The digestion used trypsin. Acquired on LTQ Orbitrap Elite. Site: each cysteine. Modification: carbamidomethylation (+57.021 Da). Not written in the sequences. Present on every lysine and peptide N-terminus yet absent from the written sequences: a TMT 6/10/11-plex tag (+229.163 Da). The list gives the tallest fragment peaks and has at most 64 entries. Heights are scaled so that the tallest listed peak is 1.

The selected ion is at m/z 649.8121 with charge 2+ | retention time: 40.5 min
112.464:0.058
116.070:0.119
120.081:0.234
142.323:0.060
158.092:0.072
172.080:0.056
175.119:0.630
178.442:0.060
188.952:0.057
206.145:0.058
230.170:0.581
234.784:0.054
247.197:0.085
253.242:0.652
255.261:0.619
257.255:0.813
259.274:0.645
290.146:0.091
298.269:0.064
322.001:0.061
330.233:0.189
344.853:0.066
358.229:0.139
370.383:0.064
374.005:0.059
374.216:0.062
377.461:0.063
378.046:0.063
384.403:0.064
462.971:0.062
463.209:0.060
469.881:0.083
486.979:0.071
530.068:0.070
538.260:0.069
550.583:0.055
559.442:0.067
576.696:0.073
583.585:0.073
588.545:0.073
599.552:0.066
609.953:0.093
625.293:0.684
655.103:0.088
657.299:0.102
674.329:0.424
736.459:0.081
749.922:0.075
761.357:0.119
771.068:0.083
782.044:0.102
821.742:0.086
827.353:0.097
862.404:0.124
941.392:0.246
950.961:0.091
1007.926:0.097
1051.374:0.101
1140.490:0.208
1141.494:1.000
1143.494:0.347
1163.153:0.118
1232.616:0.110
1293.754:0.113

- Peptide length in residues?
  Peptide length = 9 residues.

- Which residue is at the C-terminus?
  That is arginine (R).

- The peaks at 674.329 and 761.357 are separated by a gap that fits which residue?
  A residue mass of 87.032, that of serine (S), matches the observed gap of 87.028.

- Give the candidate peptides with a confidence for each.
  * QNSDSTFDR - 99%

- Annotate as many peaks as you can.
  y1: 175.119
y2: 290.146
y4: 538.260
y5: 625.293
y7: 827.353
y8: 941.392
b1: 358.229
b4: 674.329
b5: 761.357
b6: 862.404
y1-NH3: 158.092
b4-NH3: 657.299
a1: 330.233
imm(F): 120.081
cleaved tag: 230.170

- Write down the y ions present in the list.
  y1, y2, y4, y5, y7 and y8.

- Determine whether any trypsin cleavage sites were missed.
  No missed cleavages.

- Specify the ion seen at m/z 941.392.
  It is y8 at m/z 941.392: the last 8 residues (NSDSTFDR), charge 1+.

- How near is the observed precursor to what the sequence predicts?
  Theory gives m/z 649.8124; the error is then -0.4 ppm.